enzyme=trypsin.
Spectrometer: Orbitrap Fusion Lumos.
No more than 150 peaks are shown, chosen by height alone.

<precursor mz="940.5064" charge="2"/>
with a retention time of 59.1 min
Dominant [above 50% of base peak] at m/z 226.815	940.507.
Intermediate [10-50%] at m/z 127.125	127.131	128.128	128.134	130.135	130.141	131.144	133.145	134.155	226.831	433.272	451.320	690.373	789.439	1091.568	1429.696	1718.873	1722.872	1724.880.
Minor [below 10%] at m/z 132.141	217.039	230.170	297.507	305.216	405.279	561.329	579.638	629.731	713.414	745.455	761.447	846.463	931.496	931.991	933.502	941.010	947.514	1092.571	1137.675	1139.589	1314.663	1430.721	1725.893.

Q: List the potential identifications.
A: [+304.2071]-QQEVGTGYFDK[+304.2071] (almost certain)

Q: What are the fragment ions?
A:
ion	m/z
reporter	127.125
reporter	127.131
reporter	128.128
reporter	128.134
reporter	130.135
reporter	130.141
reporter	131.144
reporter	132.141
reporter	133.145
reporter	134.155
tag ion	305.216
a1	405.279
b1	433.272
y1	451.320
b2	561.329
b3	690.373
y3	713.414
a4	761.447
b4	789.439
b5	846.463
p-H2O++	931.496
p-H2O++ isotope	931.991
y5	933.502
p++	940.507
p++ isotope	941.010
b6	947.514
y7	1091.568
y7 isotope	1092.571
b9	1314.663
b10	1429.696
y10-NH3	1430.721

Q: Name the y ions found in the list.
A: y1, y3, y5 and y7.

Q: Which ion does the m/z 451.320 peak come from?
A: The peak at m/z 451.320 belongs to y1, i.e. the last residue (K), charge 1+.

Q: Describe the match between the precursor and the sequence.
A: Theory gives m/z 940.5059; the error is then +0.5 ppm.

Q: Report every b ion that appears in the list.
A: b1, b2, b3, b4, b5, b6, b9 and b10.